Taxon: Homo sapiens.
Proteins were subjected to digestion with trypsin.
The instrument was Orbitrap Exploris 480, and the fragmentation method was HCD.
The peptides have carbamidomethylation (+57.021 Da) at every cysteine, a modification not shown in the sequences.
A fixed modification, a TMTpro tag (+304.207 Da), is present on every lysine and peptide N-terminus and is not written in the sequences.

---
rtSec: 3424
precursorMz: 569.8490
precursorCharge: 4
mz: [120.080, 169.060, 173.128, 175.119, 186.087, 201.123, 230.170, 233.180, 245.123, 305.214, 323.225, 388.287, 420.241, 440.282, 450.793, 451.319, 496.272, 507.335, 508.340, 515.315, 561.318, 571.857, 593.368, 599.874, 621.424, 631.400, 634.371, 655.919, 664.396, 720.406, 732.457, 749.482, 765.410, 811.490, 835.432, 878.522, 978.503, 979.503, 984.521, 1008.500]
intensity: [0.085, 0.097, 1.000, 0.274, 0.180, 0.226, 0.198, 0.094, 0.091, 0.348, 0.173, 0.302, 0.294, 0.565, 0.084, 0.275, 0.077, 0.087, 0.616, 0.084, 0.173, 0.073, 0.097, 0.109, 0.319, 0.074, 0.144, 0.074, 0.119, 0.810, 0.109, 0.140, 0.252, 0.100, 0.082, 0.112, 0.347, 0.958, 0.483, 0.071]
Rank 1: TVGQLYKEQLGK 0.99
Modifications: only the fixed ones
Formula: C85[13C]21H177N19[15N]6O28
Backbone bonds with an ion: 6 of 11
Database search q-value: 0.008
Protein's organism: Homo sapiens
Stretches of unproven order: T1-Y6
Fragment assignments: [(508.340, "y2"), (305.214, "intact tag"), (621.424, "y3"), (451.319, "y1"), (749.482, "y4"), (878.522, "y5"), (732.457, "y4-NH3"), (655.919, "y6^2+")]